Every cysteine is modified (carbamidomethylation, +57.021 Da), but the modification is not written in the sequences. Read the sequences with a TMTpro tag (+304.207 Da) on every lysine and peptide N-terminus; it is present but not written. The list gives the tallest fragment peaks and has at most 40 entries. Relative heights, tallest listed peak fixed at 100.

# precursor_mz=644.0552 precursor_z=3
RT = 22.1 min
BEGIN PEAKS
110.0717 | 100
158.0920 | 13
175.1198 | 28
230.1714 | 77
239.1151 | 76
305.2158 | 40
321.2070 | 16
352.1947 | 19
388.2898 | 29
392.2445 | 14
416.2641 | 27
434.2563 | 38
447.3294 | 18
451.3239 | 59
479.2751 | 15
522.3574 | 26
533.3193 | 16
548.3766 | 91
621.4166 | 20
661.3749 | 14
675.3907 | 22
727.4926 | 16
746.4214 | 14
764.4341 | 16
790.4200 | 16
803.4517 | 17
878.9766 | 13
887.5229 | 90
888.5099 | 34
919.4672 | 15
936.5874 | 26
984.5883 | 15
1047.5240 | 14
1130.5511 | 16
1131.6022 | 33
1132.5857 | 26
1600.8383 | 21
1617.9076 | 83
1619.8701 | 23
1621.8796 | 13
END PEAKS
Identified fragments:
- 451.3239: y1
- 434.2563: b1
- 533.3193: b2
- 661.3749: b3
- 790.4200: b4
- 919.4672: b5
- 1047.5240: b6
- 305.2158: cleaved tag
Peptide call: EVQEEQKK, fairly confident, 90%
PTMs: only the fixed ones | Theoretical neutral mass: 1929.1353 Da | Error: +4.4 ppm | Explained intensity: 17% | Bond coverage: 7 of 7 | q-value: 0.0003 | Organism: Mus musculus | Neutral mass: 1929.144 Da | Order not fixed by the main ion series: none

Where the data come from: Organism of origin: Mus musculus. The sample: material: medial prefrontal cortex. The proteins underwent trypsin digestion. The instrument used was Orbitrap Fusion Lumos.